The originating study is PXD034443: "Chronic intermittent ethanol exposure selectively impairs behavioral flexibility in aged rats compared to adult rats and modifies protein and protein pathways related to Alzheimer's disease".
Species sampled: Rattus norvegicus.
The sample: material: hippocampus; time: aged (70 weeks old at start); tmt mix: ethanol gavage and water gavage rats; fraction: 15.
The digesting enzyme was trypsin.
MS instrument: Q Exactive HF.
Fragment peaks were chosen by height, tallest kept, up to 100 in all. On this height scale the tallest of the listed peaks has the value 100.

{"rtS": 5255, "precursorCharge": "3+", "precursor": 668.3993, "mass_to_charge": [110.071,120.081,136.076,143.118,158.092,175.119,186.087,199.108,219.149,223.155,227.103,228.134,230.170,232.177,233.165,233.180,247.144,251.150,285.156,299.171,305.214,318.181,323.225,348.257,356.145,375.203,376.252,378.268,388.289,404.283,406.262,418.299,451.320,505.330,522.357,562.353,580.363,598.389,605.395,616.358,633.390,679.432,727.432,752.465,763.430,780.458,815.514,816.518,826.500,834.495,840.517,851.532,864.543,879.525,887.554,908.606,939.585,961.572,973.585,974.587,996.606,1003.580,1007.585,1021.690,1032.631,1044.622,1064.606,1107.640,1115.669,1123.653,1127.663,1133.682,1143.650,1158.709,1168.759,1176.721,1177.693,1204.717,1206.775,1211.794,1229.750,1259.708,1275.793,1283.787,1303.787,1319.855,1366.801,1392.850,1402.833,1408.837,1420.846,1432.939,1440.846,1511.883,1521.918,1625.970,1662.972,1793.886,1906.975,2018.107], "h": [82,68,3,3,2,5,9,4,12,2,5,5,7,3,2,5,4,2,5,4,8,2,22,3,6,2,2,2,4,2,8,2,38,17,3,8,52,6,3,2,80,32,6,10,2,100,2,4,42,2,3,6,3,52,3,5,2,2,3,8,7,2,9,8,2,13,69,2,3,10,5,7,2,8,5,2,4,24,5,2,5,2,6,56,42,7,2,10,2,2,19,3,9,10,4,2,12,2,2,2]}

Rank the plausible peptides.
[TMTpro]-TVQFVQGIFVEK[TMTpro] [almost certain, 99%]

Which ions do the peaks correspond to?
451.320: y1+
580.363: y2+
679.432: y3+
826.500: y4+
939.585: y5+
996.606: y6+
406.262: b1+
505.330: b2+
633.390: b3+
780.458: b4+
879.525: b5+
1007.585: b6+
1064.606: b7+
1177.693: b8+
562.353: y2-H2O+
1107.640: y7-NH3+
616.358: b3-NH3+
763.430: b4-NH3+
378.268: a1+
605.395: a3+
752.465: a4+
851.532: a5+
158.092: internal QG-CO
186.087: internal QG
219.149: internal FV-CO
228.134: internal VQ
247.144: internal FV
285.156: internal VQG
299.171: internal QGI
318.181: internal GIF
375.203: internal VQF
120.081: imm F
305.214: whole tag

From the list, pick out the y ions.
y1, y2, y3, y4, y5 and y6.

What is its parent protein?
Ras-related protein Rap-1A (Rap1a, P62836), residues 20 to 31; number of other genes with the same peptide: 4.

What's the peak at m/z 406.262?
m/z 406.262 is assigned as b1+, that is, the first residue (T), charge 1+.

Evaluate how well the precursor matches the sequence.
The calculated m/z comes out at 668.3989, for an error of +0.6 ppm.